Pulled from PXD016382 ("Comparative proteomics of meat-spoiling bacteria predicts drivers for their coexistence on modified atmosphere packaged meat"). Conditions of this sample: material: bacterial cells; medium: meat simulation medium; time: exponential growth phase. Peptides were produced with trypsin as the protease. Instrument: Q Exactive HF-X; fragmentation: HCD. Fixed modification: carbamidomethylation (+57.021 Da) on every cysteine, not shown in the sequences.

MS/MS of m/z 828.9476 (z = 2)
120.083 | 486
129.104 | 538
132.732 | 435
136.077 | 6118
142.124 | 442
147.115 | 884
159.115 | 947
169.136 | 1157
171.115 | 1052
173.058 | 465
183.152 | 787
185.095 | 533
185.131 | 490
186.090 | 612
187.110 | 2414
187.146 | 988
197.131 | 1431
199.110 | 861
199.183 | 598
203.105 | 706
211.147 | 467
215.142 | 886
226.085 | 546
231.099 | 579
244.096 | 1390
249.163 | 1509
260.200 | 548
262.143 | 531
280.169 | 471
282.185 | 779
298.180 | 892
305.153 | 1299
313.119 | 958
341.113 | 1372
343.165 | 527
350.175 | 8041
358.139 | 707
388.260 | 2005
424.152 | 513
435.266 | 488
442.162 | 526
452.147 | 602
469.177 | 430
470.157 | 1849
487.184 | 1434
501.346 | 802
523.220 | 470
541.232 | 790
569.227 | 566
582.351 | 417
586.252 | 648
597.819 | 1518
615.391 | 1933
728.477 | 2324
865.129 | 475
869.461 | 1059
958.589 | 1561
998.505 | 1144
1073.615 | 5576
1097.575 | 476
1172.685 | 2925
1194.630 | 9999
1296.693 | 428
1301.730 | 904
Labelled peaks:
* 582.351 = y4
* 869.461 = y7
* 998.505 = y8
* 1097.575 = y9
* 1194.630 = y10
* 597.819 = y10²⁺
* 187.110 = b2
* 350.175 = b3
* 159.115 = a2
* 120.083 = imm. F
* 136.077 = imm. Y
Putative peptide: SVYIPVEGTEIFFR
Conf.: 0.99
Elemental formula: C79H117N17O22; Calculated mass: 1655.8559 Da; Intensity explained: 38%; Bonds covered: 7 of 13; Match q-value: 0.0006; Protein: Alpha/beta hydrolase (RAK27_06910, A0AAW9JP28); Location: 3-16; Species: Carnobacterium maltaromaticum